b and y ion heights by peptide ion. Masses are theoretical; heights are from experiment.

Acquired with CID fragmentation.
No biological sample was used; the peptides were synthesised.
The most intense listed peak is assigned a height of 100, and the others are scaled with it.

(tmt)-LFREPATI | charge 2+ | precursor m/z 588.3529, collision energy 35
<peaks>
(233.150 | 8) y2
(304.187 | 2) y3
(343.254 | 14) b1
(388.237 | 30) b4²⁺
(401.239 | 10) y4
(417.229 | 2) y7²⁺
(436.763 | 8) b5²⁺
(472.282 | 30) b6²⁺
(490.323 | 9) b2
(522.806 | 100) b7²⁺
(646.424 | 13) b3
(686.383 | 7) y6
(775.466 | 17) b4
(833.452 | 27) y7
(872.519 | 1) b5
(943.556 | 9) b6
(1044.604 | 3) b7
</peaks>

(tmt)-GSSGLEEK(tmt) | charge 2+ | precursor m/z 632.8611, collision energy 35
<peaks>
(287.192 | 10) b1
(374.224 | 24) b2
(376.276 | 100) y1
(402.737 | 3) y5²⁺
(446.253 | 8) y6²⁺
(461.256 | 25) b3
(489.769 | 5) y7²⁺
(505.318 | 86) y2
(518.277 | 31) b4
(747.445 | 14) y4
(760.404 | 87) b6
(804.466 | 39) y5
(889.446 | 86) b7
(891.498 | 32) y6
(978.531 | 34) y7
</peaks>

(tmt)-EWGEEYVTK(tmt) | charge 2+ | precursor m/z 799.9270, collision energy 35
<peaks>
(359.213 | 70) b1
(376.276 | 40) y1
(477.323 | 75) y2
(545.292 | 38) b2
(576.392 | 45) y3
(602.314 | 27) b3
(620.824 | 3) y8²⁺
(731.356 | 77) b4
(739.455 | 89) y4
(860.399 | 83) b5
(868.498 | 70) y5
(997.540 | 20) y6
(1023.462 | 70) b6
(1054.562 | 89) y7
(1122.531 | 72) b7
(1223.578 | 25) b8
(1240.641 | 100) y8
</peaks>

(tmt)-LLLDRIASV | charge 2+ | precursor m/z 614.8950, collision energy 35
<peaks>
(205.118 | 4) y2
(276.155 | 1) y3
(343.254 | 31) b1
(420.779 | 48) b5²⁺
(456.338 | 30) b2
(477.321 | 11) b6²⁺
(512.839 | 31) b7²⁺
(545.341 | 94) y5
(556.355 | 44) b8²⁺
(569.422 | 23) b3
(660.367 | 13) y6
(684.449 | 100) b4
(773.452 | 26) y7
(840.550 | 2) b5
(886.536 | 51) y8
(1024.672 | 4) b7
</peaks>

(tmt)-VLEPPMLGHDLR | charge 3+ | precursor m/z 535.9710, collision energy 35
<peaks>
(175.119 | 2) y1
(270.648 | 8) y4²⁺
(288.203 | 47) y2
(299.159 | 5) y5²⁺
(329.239 | 3) b1
(355.701 | 7) y6²⁺
(403.230 | 4) y3
(442.323 | 6) b2
(469.747 | 4) y8²⁺
(518.274 | 47) y9²⁺
(540.289 | 1) y4
(571.365 | 59) b3
(597.310 | 35) y5
(602.341 | 4) b9²⁺
(659.855 | 100) b10²⁺
(668.418 | 15) b4
(710.394 | 21) y6
(716.397 | 2) b11²⁺
(841.435 | 7) y7
(896.511 | 16) b6
(938.488 | 7) y8
(1009.595 | 3) b7
(1066.617 | 3) b8
</peaks>

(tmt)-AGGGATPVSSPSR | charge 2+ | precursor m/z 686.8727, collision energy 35
<peaks>
(301.207 | 22) b1
(358.229 | 15) b2
(359.204 | 33) y3
(415.250 | 13) b3
(446.236 | 13) y4
(472.272 | 18) b4
(479.751 | 7) y10²⁺
(533.268 | 16) y5
(543.309 | 35) b5
(632.336 | 4) y6
(644.357 | 100) b6
(729.389 | 60) y7
(830.437 | 20) y8
(840.478 | 60) b8
(901.474 | 13) y9
(927.510 | 35) b9
(958.495 | 15) y10
(1014.542 | 55) b10
(1015.517 | 44) y11
(1072.538 | 76) y12
(1198.627 | 25) b12
</peaks>

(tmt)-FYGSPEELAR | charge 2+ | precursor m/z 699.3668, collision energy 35
<peaks>
(246.156 | 3) y2
(359.240 | 36) y3
(377.239 | 53) b1
(488.283 | 64) y4
(511.251 | 6) y9²⁺
(540.302 | 35) b2
(597.323 | 22) b3
(617.325 | 2) y5
(684.355 | 99) b4
(714.378 | 27) y6
(781.408 | 1) b5
(801.410 | 17) y7
(858.432 | 66) y8
(910.451 | 69) b6
(1021.495 | 100) y9
(1039.493 | 76) b7
(1152.578 | 29) b8
(1223.615 | 35) b9
</peaks>

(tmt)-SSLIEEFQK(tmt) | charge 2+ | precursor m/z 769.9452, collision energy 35
<peaks>
(317.202 | 15) b1
(376.276 | 66) y1
(404.234 | 41) b2
(504.334 | 35) y2
(517.318 | 92) b3
(568.332 | 2) y7²⁺
(630.402 | 80) b4
(651.403 | 89) y3
(759.445 | 56) b5
(780.445 | 52) y4
(888.488 | 85) b6
(909.488 | 100) y5
(1022.572 | 61) y6
(1035.556 | 36) b7
(1135.656 | 30) y7
(1163.615 | 38) b8
(1222.688 | 28) y8
</peaks>

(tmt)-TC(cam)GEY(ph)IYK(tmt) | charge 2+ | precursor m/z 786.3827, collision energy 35
<peaks>
(331.218 | 33) b1
(376.276 | 95) y1
(448.230 | 3) y4²⁺
(491.249 | 46) b2
(512.751 | 4) y5²⁺
(539.339 | 64) y2
(541.262 | 2) y6²⁺
(548.270 | 17) b3
(621.277 | 5) y7²⁺
(652.423 | 29) y3
(677.313 | 41) b4
(895.453 | 49) y4
(920.342 | 21) b5
(1024.495 | 8) y5
(1033.426 | 36) b6
(1081.517 | 100) y6
(1196.490 | 60) b7
(1241.547 | 10) y7
</peaks>

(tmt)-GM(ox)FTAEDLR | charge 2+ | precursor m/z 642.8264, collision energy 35
<peaks>
(288.203 | 100) y2
(403.230 | 4) y3
(581.295 | 1) b3
(682.343 | 1) b4
(753.380 | 1) b5
(851.426 | 1) y7
(882.423 | 5) b6
(997.450 | 98) b7
(998.461 | 32) y8
(1110.534 | 3) b8
</peaks>